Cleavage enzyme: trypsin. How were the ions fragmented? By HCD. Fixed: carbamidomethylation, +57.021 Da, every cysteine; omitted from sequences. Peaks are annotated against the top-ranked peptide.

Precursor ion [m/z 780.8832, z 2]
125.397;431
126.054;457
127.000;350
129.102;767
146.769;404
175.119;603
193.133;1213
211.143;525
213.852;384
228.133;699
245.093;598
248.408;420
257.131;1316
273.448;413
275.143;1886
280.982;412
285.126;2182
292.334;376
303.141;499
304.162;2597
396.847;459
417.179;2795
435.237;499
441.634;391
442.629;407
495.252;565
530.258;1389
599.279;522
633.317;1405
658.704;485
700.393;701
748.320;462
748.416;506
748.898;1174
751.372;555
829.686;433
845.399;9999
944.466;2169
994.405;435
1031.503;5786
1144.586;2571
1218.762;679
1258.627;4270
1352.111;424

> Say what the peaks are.
175.119 y1 +R, 304.162 y2 +E, 633.317 y5 +TID, 845.399 y7 +PD, 944.466 y8 +V, 1031.503 y9 +S, 1144.586 y10 +L, 1258.627 y11 +N, 303.141 b2 +[+42.0106]-M[+15.9949]I, 417.179 b3 +N, 530.258 b4 +L, 285.126 b2-H2O, 599.279 b5-H2O, 275.143 a2, 228.133 int. IN

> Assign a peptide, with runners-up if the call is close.
- [+42.0106]-M[+15.9949]INLSVPDTIDER (confident)

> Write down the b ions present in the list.
b2, b3 and b4.

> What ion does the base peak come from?
The peak at m/z 845.399 is the ion y7, which here means the last 7 residues (PDTIDER), charge 1+.

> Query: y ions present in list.
y1, y2, y5, y7, y8, y9, y10 and y11.